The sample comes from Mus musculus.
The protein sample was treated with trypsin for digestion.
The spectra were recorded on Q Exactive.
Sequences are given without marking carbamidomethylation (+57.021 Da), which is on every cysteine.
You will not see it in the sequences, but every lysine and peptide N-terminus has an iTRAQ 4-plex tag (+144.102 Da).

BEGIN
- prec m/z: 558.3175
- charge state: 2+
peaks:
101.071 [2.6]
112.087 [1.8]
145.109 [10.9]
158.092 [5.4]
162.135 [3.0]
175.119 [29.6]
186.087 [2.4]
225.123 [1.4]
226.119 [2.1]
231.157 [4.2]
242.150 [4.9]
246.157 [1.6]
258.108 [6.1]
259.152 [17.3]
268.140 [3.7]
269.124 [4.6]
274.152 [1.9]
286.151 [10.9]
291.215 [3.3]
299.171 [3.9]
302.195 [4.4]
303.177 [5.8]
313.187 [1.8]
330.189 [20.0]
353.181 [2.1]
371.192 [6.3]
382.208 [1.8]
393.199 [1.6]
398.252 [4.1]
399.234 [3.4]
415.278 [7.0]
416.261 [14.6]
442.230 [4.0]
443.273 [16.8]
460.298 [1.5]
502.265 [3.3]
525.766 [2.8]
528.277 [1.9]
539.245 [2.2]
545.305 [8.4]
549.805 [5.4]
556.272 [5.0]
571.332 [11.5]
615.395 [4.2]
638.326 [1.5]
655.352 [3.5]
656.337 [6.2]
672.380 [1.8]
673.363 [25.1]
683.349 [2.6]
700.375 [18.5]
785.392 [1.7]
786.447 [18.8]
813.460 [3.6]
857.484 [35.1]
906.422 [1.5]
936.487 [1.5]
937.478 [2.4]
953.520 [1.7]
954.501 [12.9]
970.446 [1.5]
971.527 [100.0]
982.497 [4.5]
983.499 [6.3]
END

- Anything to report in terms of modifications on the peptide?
  None.

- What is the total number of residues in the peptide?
  Its length is 8 residues.

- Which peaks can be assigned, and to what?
  m/z 175.119: y1
m/z 303.177: y2
m/z 416.261: y3
m/z 545.305: y4
m/z 673.363: y5
m/z 786.447: y6
m/z 857.484: y7
m/z 259.152: b1
m/z 330.189: b2
m/z 443.273: b3
m/z 571.332: b4
m/z 700.375: b5
m/z 813.460: b6
m/z 158.092: y1-NH3
m/z 286.151: y2-NH3
m/z 398.252: y3-H2O
m/z 399.234: y3-NH3
m/z 528.277: y4-NH3
m/z 655.352: y5-H2O
m/z 656.337: y5-NH3
m/z 683.349: b5-NH3
m/z 231.157: a1
m/z 302.195: a2
m/z 415.278: a3
m/z 672.380: a5
m/z 549.805: parent-NH3 2+
m/z 242.150: internal IQ
m/z 258.108: internal QE
m/z 313.187: internal AIQ
m/z 353.181: internal IQE-H2O
m/z 371.192: internal IQE
m/z 442.230: internal AIQE
m/z 101.071: immonium Q
m/z 112.087: immonium R-NH3
m/z 145.109: whole tag

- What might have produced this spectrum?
  NAIQEIQR (0.99)

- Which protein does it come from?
  Cullin-3 (Cul3, Q9JLV5), residues 39 to 46 (shared; other genes: 1).

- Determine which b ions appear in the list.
  b1, b2, b3, b4, b5 and b6.